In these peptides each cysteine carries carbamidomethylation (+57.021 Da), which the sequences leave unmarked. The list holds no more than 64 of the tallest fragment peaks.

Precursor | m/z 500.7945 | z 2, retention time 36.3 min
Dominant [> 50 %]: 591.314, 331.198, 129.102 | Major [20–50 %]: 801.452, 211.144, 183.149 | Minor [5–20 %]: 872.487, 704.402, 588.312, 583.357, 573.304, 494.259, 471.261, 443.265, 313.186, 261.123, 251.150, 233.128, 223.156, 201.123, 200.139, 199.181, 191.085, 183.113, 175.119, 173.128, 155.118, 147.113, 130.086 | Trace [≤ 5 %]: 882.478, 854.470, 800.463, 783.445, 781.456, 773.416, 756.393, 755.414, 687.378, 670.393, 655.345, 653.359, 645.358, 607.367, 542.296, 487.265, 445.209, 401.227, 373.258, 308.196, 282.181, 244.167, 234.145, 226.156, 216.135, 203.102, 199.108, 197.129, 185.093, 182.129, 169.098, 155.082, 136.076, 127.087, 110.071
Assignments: 129.10: y1-H2O | 130.09: y1-NH3 | 136.08: imm(Y) | 147.11: y1 | 169.10: int. AP | 182.13: b2-H2O | 183.11: b2-NH3 | 183.15: int. PL-CO | 185.09: int. PS | 197.13: b4-NH3++ | 200.14: b2 | 211.14: int. PL | 216.14: y2-H2O | 233.13: int. PY-CO | 234.15: y2 | 261.12: int. PY | 282.18: int. APL | 308.20: int. PLP | 313.19: y3-H2O | 331.20: y3 | 401.23: y7++ | 445.21: int. PYPS | 471.26: int. PLPY | 494.26: y4 | 573.30: y5-H2O | 591.31: y5 | 655.35: int. PLPYPS | 670.39: b6 | 704.40: y6 | 783.45: y7-H2O | 801.45: y7 | 854.47: b8 | 872.49: y8
Interpretation: KAPLPYPSK, probability 99%
Modifications: none; Chemical formula: C48H77N11O12; Error: -0.9 ppm; Bonds covered: 8 of 8; Source protein: Break repair meiotic recombinase recruitment factor 1 (BRME1, Q0VDD7); Protein's organism: Homo sapiens; Order taken from the database: none

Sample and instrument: This sample is of Homo sapiens origin. Tandem mass spectra were obtained by HCD.